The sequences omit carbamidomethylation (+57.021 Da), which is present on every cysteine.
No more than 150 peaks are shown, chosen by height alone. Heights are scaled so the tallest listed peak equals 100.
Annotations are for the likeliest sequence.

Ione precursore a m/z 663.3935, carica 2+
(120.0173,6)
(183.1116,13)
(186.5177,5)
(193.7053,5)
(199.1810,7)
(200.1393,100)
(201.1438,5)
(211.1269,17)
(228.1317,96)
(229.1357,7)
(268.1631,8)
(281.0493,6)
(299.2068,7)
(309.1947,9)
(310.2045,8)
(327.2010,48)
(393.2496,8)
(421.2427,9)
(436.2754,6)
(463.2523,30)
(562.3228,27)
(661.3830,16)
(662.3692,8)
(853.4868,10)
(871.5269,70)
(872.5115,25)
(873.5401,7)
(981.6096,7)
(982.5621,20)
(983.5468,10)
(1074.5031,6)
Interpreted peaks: 463.2523 y5; 562.3228 y6; 661.3830 y7; 871.5269 y9; 228.1317 b2; 327.2010 b3; 982.5621 y10-NH3; 309.1947 b3-H2O; 200.1393 a2; 299.2068 a3; 201.1438 a2 isotope; 229.1357 b2 isotope
Likeliest peptide: NLVQPIVVGTGTK (tentative); NIVQPIVVGTGTK (tentative)
Leucine and isoleucine cannot be told apart here.
Neutral mass: 1324.772 Da

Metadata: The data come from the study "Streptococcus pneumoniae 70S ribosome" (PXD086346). Source organism: Streptococcus pneumoniae TIGR4. Sample conditions: strain: TIGR4; material: purified 70S ribosome; genotype: wild type; extract: in-gel trypsin digest, three gel slices. Protease used: trypsin. The measurements were made on Q Exactive HF.